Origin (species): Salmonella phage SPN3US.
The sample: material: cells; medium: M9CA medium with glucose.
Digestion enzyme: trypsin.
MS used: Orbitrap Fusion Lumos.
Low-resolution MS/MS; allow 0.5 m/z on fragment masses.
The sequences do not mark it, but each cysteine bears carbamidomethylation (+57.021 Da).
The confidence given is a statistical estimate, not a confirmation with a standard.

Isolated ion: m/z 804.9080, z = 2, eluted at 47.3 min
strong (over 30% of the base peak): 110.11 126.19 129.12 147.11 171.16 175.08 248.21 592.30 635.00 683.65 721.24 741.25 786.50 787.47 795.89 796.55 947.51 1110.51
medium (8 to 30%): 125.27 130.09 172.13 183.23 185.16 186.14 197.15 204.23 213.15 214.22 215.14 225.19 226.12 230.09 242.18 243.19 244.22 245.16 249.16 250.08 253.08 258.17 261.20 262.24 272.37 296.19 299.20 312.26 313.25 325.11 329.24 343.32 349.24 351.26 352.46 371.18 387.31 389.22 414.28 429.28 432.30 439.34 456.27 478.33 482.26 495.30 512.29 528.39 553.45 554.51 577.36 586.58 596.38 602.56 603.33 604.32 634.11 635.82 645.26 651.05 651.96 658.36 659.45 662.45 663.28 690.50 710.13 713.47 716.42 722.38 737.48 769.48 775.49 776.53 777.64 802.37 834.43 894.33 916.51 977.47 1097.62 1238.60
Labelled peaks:
- 129.12: y1-H2O
- 947.51: y8
- 171.16: b1
- 795.89: precursor-H2O++
- 147.11: y1
- 721.24: y6
- 248.21: y2
- 1110.51: y9
- 592.30: y5
- 371.18: b3
- 834.43: y7
- 242.18: b2
- 349.24: y3
- 478.33: y4
- 775.49: b6
- 225.19: b2-NH3
- 214.22: a2
- 482.26: b4-NH3
- 1238.60: y10
- 645.26: b5-NH3
- 662.45: b5
- 722.38: y6 M+1
Best hit: [Acetyl]-KAEQYLLENETTK
Confidence: favoured, 70%
Alternatives: K[Acetyl]AEQYLLENETTK (outside chance, 15%)
Too few site-determining ions to place the modification firmly.
Precursor neutral mass: 1607.801 Da